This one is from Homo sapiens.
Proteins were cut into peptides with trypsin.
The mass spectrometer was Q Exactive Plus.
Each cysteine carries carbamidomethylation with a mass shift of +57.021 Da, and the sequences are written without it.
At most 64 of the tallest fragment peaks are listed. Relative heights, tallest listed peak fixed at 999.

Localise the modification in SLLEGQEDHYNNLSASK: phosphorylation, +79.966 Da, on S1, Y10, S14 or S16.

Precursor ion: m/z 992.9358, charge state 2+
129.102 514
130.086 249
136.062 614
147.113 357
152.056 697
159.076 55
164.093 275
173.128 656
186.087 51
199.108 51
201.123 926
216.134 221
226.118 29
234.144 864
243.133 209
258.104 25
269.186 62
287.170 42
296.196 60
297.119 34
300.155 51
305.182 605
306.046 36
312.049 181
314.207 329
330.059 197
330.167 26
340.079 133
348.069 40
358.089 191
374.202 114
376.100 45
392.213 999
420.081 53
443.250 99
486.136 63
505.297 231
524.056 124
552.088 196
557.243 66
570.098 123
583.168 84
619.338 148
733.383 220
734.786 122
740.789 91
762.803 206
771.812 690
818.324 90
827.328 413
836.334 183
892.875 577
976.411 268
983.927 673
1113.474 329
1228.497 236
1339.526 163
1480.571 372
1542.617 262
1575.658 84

With the modification on Y10 there is a fit to y4 at 392.213, y5 at 505.297 and b12 at 1480.571; with it on S14 there is not. y2 at 234.144, y3 at 305.182 and y4 at 392.213: consistent with Y10, not with S16. A modification at Y10 accounts for b2 at 201.123, y13²⁺ at 771.812 and y15²⁺ at 892.875, whereas one at S1 does not. The modification is located at Y10, i.e. SLLEGQEDHY[+79.9663]NNLSASK.

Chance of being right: 0.99
Assignments: 129.102 = y1-H2O, 130.086 = y1-NH3, 147.113 = y1, 159.076 = internal-SA, 173.128 = a2, 186.087 = internal-GQ, 201.123 = b2, 216.134 = y2-H2O, 234.144 = y2, 243.133 = internal-LE, 287.170 = y3-H2O, 296.196 = b3-H2O, 300.155 = internal-LEG, 305.182 = y3, 314.207 = b3, 374.202 = y4-H2O, 392.213 = y4, 443.250 = b4, 505.297 = y5, 557.243 = y9²⁺, 619.338 = y6, 733.383 = y7, 734.786 = y12-NH3²⁺, 740.789 = b12²⁺, 762.803 = y13-H2O²⁺, 771.812 = y13²⁺, 827.328 = y14-H2O²⁺, 836.334 = y14²⁺, 892.875 = y15²⁺, 976.411 = y8, 983.927 = precursor-H2O²⁺, 1113.474 = y9, 1228.497 = y10, 1339.526 = y11-H2O, 1480.571 = b12, 1542.617 = y13, 1575.658 = b13-H2O